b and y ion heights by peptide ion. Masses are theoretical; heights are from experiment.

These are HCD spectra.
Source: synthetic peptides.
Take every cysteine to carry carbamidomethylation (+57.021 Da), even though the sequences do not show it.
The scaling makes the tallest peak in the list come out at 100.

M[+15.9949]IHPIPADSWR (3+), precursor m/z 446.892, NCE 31
MZ=941.484|INT=3 [y8]
MZ=891.439|INT=1 [b8]
MZ=844.431|INT=1 [y7]
MZ=776.412|INT=2 [b7]
MZ=731.347|INT=100 [y6]
MZ=634.294|INT=83 [y5]
MZ=608.323|INT=71 [b5]
MZ=563.257|INT=82 [y4]
MZ=539.775|INT=1 [y9²⁺]
MZ=495.238|INT=8 [b4]
MZ=448.230|INT=67 [y3]
MZ=446.223|INT=5 [b8²⁺]
MZ=398.186|INT=39 [b3]
MZ=366.177|INT=64 [y6²⁺]
MZ=361.198|INT=10 [y2]
MZ=353.191|INT=2 [b6²⁺]
MZ=304.665|INT=8 [b5²⁺]
MZ=261.127|INT=4 [b2]
MZ=175.119|INT=18 [y1]

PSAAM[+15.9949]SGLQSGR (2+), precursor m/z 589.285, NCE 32
MZ=1080.510|INT=61 [y11]
MZ=993.478|INT=62 [y10]
MZ=922.441|INT=62 [y9]
MZ=851.404|INT=63 [y8]
MZ=731.339|INT=5 [b8]
MZ=704.369|INT=100 [y7]
MZ=617.337|INT=53 [y6]
MZ=561.234|INT=6 [b6]
MZ=560.315|INT=13 [y5]
MZ=540.759|INT=16 [y11²⁺]
MZ=497.243|INT=10 [y10²⁺]
MZ=474.202|INT=18 [b5]
MZ=461.724|INT=11 [y9²⁺]
MZ=447.231|INT=32 [y4]
MZ=426.206|INT=10 [y8²⁺]
MZ=327.166|INT=48 [b4]
MZ=319.172|INT=29 [y3]
MZ=256.129|INT=62 [b3]
MZ=232.140|INT=9 [y2]
MZ=185.092|INT=65 [b2]
MZ=175.119|INT=16 [y1]

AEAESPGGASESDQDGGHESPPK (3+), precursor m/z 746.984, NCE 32
MZ=1469.614|INT=5 [y14]
MZ=1382.582|INT=6 [y13]
MZ=1253.539|INT=14 [y12]
MZ=1166.507|INT=7 [y11]
MZ=1051.480|INT=8 [y10]
MZ=923.422|INT=9 [y9]
MZ=919.893|INT=9 [y19²⁺]
MZ=876.377|INT=66 [y18²⁺]
MZ=827.851|INT=10 [y17²⁺]
MZ=808.395|INT=23 [y8]
MZ=799.340|INT=5 [y16²⁺]
MZ=770.829|INT=5 [y15²⁺]
MZ=735.311|INT=8 [y14²⁺]
MZ=694.352|INT=4 [y6]
MZ=585.251|INT=5 [b6]
MZ=557.293|INT=8 [y5]
MZ=488.199|INT=4 [b5]
MZ=428.250|INT=22 [y4]
MZ=401.167|INT=8 [b4]
MZ=341.218|INT=64 [y3]
MZ=272.124|INT=30 [b3]
MZ=244.166|INT=18 [y2]
MZ=201.087|INT=100 [b2]
MZ=147.113|INT=4 [y1]

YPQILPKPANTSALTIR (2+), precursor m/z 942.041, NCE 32
MZ=1494.832|INT=11 [b14]
MZ=1381.816|INT=19 [y13]
MZ=1268.732|INT=100 [y12]
MZ=1171.679|INT=4 [y11]
MZ=1043.584|INT=36 [y10]
MZ=860.509|INT=11 [y16²⁺]
MZ=634.870|INT=5 [y12²⁺]
MZ=615.350|INT=11 [b5]
MZ=502.266|INT=22 [b4]
MZ=389.182|INT=16 [b3]
MZ=261.123|INT=4 [b2]
MZ=175.119|INT=6 [y1]

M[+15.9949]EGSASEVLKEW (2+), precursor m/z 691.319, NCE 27
MZ=1234.595|INT=15 [y11]
MZ=1177.541|INT=25 [b11]
MZ=1105.552|INT=99 [y10]
MZ=1048.531|INT=33 [y9]
MZ=961.499|INT=36 [y8]
MZ=920.403|INT=31 [b9]
MZ=890.462|INT=54 [y7]
MZ=807.319|INT=33 [b8]
MZ=803.430|INT=21 [y6]
MZ=708.250|INT=19 [b7]
MZ=674.387|INT=29 [y5]
MZ=589.274|INT=46 [b11²⁺]
MZ=579.208|INT=6 [b6]
MZ=575.319|INT=59 [y4]
MZ=524.753|INT=2 [b10²⁺]
MZ=492.176|INT=14 [b5]
MZ=462.235|INT=100 [y3]
MZ=421.139|INT=23 [b4]
MZ=334.140|INT=20 [y2]
MZ=334.107|INT=28 [b3]
MZ=277.085|INT=86 [b2]
MZ=205.097|INT=29 [y1]

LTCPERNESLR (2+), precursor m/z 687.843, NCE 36
MZ=1200.568|INT=15 [b10]
MZ=1087.484|INT=18 [b9]
MZ=1000.452|INT=22 [b8]
MZ=631.301|INT=10 [y10²⁺]
MZ=618.321|INT=23 [y5]
MZ=580.777|INT=13 [y9²⁺]
MZ=504.278|INT=3 [y4]
MZ=500.762|INT=24 [y8²⁺]
MZ=387.714|INT=32 [y6²⁺]
MZ=375.235|INT=39 [y3]
MZ=288.203|INT=5 [y2]
MZ=215.139|INT=29 [b2]
MZ=175.119|INT=100 [y1]

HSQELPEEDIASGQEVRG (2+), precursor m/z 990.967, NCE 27
MZ=1756.835|INT=2 [y16]
MZ=1650.724|INT=2 [b15]
MZ=1628.776|INT=2 [y15]
MZ=1499.734|INT=10 [y14]
MZ=1386.650|INT=100 [y13]
MZ=1336.602|INT=2 [b12]
MZ=1289.597|INT=2 [y12]
MZ=1249.570|INT=6 [b11]
MZ=1178.532|INT=5 [b10]
MZ=1160.554|INT=6 [y11]
MZ=1065.448|INT=13 [b9]
MZ=1031.512|INT=8 [y10]
MZ=953.451|INT=6 [b17²⁺]
MZ=950.421|INT=6 [b8]
MZ=922.437|INT=9 [y17²⁺]
MZ=916.485|INT=20 [y9]
MZ=878.921|INT=2 [y16²⁺]
MZ=821.379|INT=4 [b7]
MZ=803.401|INT=11 [y8]
MZ=750.370|INT=1 [y14²⁺]
MZ=732.363|INT=13 [y7]
MZ=693.828|INT=1 [y13²⁺]
MZ=692.336|INT=1 [b6]
MZ=645.331|INT=6 [y6]
MZ=595.283|INT=98 [b5]
MZ=482.199|INT=29 [b4]
MZ=460.251|INT=1 [y4]
MZ=353.157|INT=7 [b3]
MZ=331.209|INT=9 [y3]
MZ=232.140|INT=2 [y2]
MZ=225.098|INT=28 [b2]

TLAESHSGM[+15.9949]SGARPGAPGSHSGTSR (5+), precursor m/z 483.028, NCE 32
MZ=886.908|INT=9 [y19²⁺]
MZ=885.417|INT=6 [y9]
MZ=843.392|INT=4 [y18²⁺]
MZ=788.365|INT=8 [y8]
MZ=741.364|INT=18 [y16²⁺]
MZ=731.343|INT=7 [y7]
MZ=666.305|INT=17 [y21³⁺]
MZ=644.311|INT=9 [y6]
MZ=637.294|INT=13 [y20³⁺]
MZ=591.608|INT=40 [y19³⁺]
MZ=562.597|INT=17 [y18³⁺]
MZ=555.768|INT=11 [y12²⁺]
MZ=543.590|INT=5 [y17³⁺]
MZ=507.252|INT=100 [y5]
MZ=507.242|INT=100 [y11²⁺]
MZ=494.578|INT=4 [y16³⁺]
MZ=478.731|INT=12 [y10²⁺]
MZ=465.568|INT=6 [y15³⁺]
MZ=443.212|INT=21 [y9²⁺]
MZ=420.220|INT=41 [y4]
MZ=366.175|INT=4 [y7²⁺]
MZ=363.199|INT=4 [y3]
MZ=322.659|INT=32 [y6²⁺]
MZ=286.176|INT=3 [b3]
MZ=215.139|INT=32 [b2]
MZ=175.119|INT=5 [y1]

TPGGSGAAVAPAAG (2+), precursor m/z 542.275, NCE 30
MZ=937.474|INT=14 [b12]
MZ=866.437|INT=3 [b11]
MZ=769.384|INT=100 [b10]
MZ=698.347|INT=52 [b9]
MZ=599.278|INT=29 [b8]
MZ=528.241|INT=8 [b7]
MZ=386.203|INT=17 [y5]
MZ=315.166|INT=97 [y4]
MZ=218.114|INT=8 [y3]
MZ=199.108|INT=2 [b2]
MZ=147.076|INT=28 [y2]

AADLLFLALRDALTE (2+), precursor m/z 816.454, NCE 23
MZ=1484.847|INT=3 [b14]
MZ=1383.799|INT=50 [b13]
MZ=1374.799|INT=1 [y12]
MZ=1270.715|INT=34 [b12]
MZ=1261.715|INT=11 [y11]
MZ=1199.678|INT=6 [b11]
MZ=1148.631|INT=42 [y10]
MZ=1084.651|INT=15 [b10]
MZ=1001.563|INT=32 [y9]
MZ=928.550|INT=7 [b9]
MZ=888.479|INT=40 [y8]
MZ=817.441|INT=29 [y7]
MZ=815.466|INT=21 [b8]
MZ=744.429|INT=21 [b7]
MZ=742.927|INT=33 [b14²⁺]
MZ=704.357|INT=31 [y6]
MZ=692.403|INT=12 [b13²⁺]
MZ=635.861|INT=34 [b12²⁺]
MZ=631.345|INT=24 [b6]
MZ=600.343|INT=27 [b11²⁺]
MZ=548.256|INT=5 [y5]
MZ=542.829|INT=6 [b10²⁺]
MZ=484.277|INT=35 [b5]
MZ=433.229|INT=2 [y4]
MZ=371.193|INT=27 [b4]
MZ=362.192|INT=18 [y3]
MZ=258.108|INT=15 [b3]
MZ=249.108|INT=100 [y2]
MZ=148.060|INT=11 [y1]
MZ=143.081|INT=1 [b2]